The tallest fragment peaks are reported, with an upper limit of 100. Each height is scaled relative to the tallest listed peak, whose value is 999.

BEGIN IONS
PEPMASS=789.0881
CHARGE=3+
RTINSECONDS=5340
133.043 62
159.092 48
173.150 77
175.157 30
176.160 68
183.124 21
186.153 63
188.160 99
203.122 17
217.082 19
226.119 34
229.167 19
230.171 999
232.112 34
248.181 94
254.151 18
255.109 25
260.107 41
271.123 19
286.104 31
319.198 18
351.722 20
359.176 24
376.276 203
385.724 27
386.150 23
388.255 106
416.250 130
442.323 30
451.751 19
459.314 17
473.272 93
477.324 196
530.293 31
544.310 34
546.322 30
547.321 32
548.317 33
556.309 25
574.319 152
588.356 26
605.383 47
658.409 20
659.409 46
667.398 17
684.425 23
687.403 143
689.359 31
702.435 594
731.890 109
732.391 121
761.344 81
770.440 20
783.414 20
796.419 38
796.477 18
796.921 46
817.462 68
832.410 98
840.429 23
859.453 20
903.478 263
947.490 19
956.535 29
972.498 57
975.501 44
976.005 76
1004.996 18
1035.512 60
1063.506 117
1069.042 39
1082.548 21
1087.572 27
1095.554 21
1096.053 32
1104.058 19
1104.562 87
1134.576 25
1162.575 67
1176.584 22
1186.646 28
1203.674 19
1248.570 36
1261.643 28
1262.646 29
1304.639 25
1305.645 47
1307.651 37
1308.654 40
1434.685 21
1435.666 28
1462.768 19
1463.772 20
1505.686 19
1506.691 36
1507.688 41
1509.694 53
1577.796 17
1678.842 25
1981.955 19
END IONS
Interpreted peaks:
ion	m/z
y1	376.276
y2	477.324
y3	605.383
y4	702.435
y4^2+	351.722
y5	817.462
y8	1203.674
y10	1462.768
y10^2+	731.890
y11	1577.796
y12	1678.842
y15^2+	975.501
b1	416.250
b2	473.272
b3	574.319
b4	687.403
b6	903.478
b7	1063.506
b8	1162.575
b9	1261.643
b12^2+	832.410
y2-H2O	459.314
y3-NH3	588.356
y4-H2O	684.425
y6-NH3	956.535
y7-NH3	1087.572
y8-NH3	1186.646
b3-H2O	556.309
b5-H2O	770.440
a1	388.255
a3	546.322
a4	659.409
a7	1035.512
a8	1134.576
precursor-NH3^3+	783.414
TD internal	217.082
PQ internal	226.119
C[+57.0215]V-CO internal	232.112
C[+57.0215]V internal	260.107
C[+57.0215]VV internal	359.176
Imm-C(cam)	133.043
Imm-W	159.092
cleaved tag	230.171
y10^2+ isotope	732.391
y15^2+ isotope	976.005
b9 isotope	1262.646
y10 isotope	1463.772
Peptide: [+229.1629]-WGTLTDC[+57.0215]VVMRDPQTK[+229.1629], firm
Modifications: a TMT 6/10/11-plex tag on the N-terminus, carbamidomethylation on C7 and a TMT 6/10/11-plex tag on K16
Calculated mass: 2364.2336 Da
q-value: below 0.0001
Measured neutral mass: 2364.242 Da

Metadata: Organism of origin: Mus musculus. Recorded for this sample: material: spinal cord, Triton X-100 insoluble fraction; extract: 0.5% Triton X-100 insoluble fraction. Protease used: trypsin. Spectra were acquired on Orbitrap Fusion Lumos.